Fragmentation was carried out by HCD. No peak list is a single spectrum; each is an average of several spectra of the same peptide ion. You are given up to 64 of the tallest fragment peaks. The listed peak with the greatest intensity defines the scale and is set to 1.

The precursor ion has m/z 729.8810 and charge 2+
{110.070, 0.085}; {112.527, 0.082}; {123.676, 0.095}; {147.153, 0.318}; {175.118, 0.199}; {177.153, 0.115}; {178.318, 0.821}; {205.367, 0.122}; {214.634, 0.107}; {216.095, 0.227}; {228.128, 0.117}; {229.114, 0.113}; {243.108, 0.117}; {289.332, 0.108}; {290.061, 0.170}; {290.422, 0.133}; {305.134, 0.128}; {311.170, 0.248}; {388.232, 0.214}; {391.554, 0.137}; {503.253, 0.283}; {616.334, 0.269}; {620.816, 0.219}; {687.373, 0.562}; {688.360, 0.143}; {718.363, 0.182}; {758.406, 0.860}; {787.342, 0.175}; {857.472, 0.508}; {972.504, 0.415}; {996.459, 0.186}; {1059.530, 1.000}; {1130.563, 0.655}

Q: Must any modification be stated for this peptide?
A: No.

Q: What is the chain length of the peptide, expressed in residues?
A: The peptide is 14 residues long.

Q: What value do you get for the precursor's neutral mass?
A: The neutral mass is 1457.747 Da, from (m/z − 1.00728) × 2.

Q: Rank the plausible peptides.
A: ISQASDVAALDNVR
ID confidence: 99%

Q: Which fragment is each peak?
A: 175.118 -> y1; 388.232 -> y3; 503.253 -> y4; 616.334 -> y5; 687.373 -> y6; 758.406 -> y7; 857.472 -> y8; 972.504 -> y9; 1059.530 -> y10; 1130.563 -> y11; 620.816 -> y12-H2O++; 311.170 -> b3-H2O; 216.095 -> internal SQ; 229.114 -> internal LD

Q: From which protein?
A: Phenylalanine--tRNA ligase alpha subunit (pheS, P08312), residues 15 to 28.